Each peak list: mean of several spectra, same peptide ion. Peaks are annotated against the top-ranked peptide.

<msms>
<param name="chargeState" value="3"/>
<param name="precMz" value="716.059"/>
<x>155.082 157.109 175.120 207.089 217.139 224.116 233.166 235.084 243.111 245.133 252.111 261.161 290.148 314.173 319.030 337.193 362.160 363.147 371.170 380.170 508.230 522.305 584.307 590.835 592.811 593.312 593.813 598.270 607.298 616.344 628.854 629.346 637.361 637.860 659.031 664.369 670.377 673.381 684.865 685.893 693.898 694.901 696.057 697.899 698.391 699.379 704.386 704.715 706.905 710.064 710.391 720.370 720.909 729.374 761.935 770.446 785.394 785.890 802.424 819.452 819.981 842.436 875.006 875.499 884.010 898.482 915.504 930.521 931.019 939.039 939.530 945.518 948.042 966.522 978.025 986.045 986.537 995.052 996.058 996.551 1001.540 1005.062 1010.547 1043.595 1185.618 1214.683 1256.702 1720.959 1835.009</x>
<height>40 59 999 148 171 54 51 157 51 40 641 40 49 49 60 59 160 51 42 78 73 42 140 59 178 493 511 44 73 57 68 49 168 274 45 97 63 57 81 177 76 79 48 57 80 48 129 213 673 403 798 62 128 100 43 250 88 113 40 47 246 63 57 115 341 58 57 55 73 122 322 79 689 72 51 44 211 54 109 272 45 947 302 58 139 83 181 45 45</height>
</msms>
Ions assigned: 175.120 [y_1], 290.148 [y_2], 673.381 [y_5], 337.193 [y_5++], 802.424 [y_6], 915.504 [y_7], 1043.595 [y_8], 522.305 [y_8++], 590.835 [y_9++], 664.369 [y_10++], 720.909 [y_11++], 770.446 [y_12++], 819.981 [y_13++], 884.010 [y_14++], 948.042 [y_15++], 1005.062 [y_16++], 670.377 [y_16+++], 252.111 [b_2], 380.170 [b_3], 508.230 [b_4], 607.298 [b_5], 819.452 [b_7], 966.522 [b_8], 616.344 [b_10++], 986.537 [b_16++], 157.109 [y_1-H2O], 785.394 [y_6-NH3], 898.482 [y_7-NH3], 761.935 [y_12-NH3++], 875.006 [y_14-H2O++], 875.499 [y_14-NH3++], 939.039 [y_15-H2O++], 939.530 [y_15-NH3++], 996.058 [y_16-H2O++], 996.551 [y_16-NH3++], 235.084 [b_2-NH3], 362.160 [b_3-H2O], 363.147 [b_3-NH3], 978.025 [b_16-NH3++], 224.116 [a_2], 710.064 [p-H2O+++], 710.391 [p-NH3+++], 233.166 [LF-CO internal], 243.111 [NQ internal], 261.161 [LF internal], 371.170 [NQQ internal]
Possible peptides:
  HNQQVVLFHKLENLRDR - very strong, 99%
Modified residues: none
Elemental formula: C94H152N32O26
Intensity explained: 60%
Organism: Escherichia coli
Stretches of unproven order: N13-R15

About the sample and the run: In terms of species, the sample is from Escherichia coli. Ion dissociation was performed by HCD.